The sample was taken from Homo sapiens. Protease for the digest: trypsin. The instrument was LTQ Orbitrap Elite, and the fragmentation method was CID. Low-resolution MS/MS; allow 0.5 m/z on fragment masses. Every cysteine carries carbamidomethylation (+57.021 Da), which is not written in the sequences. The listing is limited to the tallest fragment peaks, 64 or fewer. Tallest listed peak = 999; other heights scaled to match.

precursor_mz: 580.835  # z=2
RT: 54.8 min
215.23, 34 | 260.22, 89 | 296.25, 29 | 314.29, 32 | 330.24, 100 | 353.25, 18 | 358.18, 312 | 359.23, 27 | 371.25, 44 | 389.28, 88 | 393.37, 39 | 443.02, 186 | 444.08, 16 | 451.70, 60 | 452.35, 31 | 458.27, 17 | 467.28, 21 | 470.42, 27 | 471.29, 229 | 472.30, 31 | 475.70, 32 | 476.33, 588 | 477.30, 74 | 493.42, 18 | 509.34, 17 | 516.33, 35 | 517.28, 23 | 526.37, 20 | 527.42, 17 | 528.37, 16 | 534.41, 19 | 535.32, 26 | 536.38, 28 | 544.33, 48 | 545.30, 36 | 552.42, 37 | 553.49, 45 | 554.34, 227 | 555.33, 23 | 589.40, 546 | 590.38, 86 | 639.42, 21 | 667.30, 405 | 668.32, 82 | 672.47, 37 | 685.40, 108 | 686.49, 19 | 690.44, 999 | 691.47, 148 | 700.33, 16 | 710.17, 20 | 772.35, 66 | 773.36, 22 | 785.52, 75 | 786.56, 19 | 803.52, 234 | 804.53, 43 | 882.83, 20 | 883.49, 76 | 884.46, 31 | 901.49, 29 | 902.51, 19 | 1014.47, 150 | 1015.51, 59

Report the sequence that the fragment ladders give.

Given a precursor m/z of 580.835 and a charge of 2+, the neutral mass equals 1159.655 Da.

The y-ion series, read from the C-terminus, with a start of 19.018 (water plus a proton):
y2 260.22: +241.20 = a gap consistent with K/Q + L/I
y3 389.28: +129.06 = E
y4 476.33: +87.05 = S
y5 589.40: +113.07 = L/I
y6 690.44: +101.04 = T
y7 803.52: +113.08 = L/I
Delta (MH+ - last y): 357.14 = residues left unassigned

In the b series, reading runs from the N-terminus and begins at a proton (1.007):
b? 358.18: +357.17 = residues left unassigned
b? 471.29: +113.11 = L/I
b? 685.40: +214.11 = a gap consistent with D + V, or L/I + T
b? 772.35: +86.95 = S
b? 901.49: +129.14 = E
b? 1014.47: +112.98 = L/I
Last b ion to whole peptide (MH+, less water): 128.18 = K/Q

Reading, N- to C-terminus: [gap 357.17]LTLSEL(K/Q) (unresolved stretches are given as masses). Each L may be isoleucine.

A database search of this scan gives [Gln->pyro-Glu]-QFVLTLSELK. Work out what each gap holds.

[Gln->pyro-Glu]-QFV accounts for the 357.17 gap (calc. 357.169).
Peptide mass: 1159.649 Da (calculated).

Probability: 0.99
Identified fragments:
690.44  y6
476.33  y4
589.40  y5
358.18  b3
803.52  y7
471.29  b4
554.34  b5-H2O
443.02  y8-H2O^2
1014.47  b9
691.47  y6 13C
685.40  b6
330.24  a3
260.22  y2
389.28  y3
590.38  y5 13C
883.49  b8-H2O
785.52  y7-H2O
477.30  y4 13C
772.35  b7
1015.51  b9 13C
544.33  a5
371.25  y3-H2O
804.53  y7 13C
672.47  y6-H2O
472.30  b4 13C
901.49  b8
359.23  b3 13C
773.36  b7 13C
686.49  b6 13C